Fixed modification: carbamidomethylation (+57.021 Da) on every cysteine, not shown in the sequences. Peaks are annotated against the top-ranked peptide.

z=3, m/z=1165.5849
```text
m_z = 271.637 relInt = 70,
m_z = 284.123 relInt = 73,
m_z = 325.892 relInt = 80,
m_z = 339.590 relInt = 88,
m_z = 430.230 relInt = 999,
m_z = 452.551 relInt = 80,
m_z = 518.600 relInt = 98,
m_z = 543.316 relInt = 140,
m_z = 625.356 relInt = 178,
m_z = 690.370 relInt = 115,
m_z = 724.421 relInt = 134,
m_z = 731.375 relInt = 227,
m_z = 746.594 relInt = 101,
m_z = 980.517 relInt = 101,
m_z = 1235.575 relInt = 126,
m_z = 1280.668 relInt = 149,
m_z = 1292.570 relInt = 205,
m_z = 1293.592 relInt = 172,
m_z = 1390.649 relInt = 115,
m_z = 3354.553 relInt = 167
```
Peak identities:
y4: 430.230
y5: 543.316
y7: 731.375
y11: 1235.575
y12: 1292.570
b6: 625.356
b7: 724.421
b13-H2O: 1280.668
internal PDA: 284.123
Top candidate: VPDSLIVADTVTSVYQISQSVGCCAIGMIPDAK, tentative, 60%; other, tentative, 40%

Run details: The digest was prepared with trypsin. Fragmentation | HCD.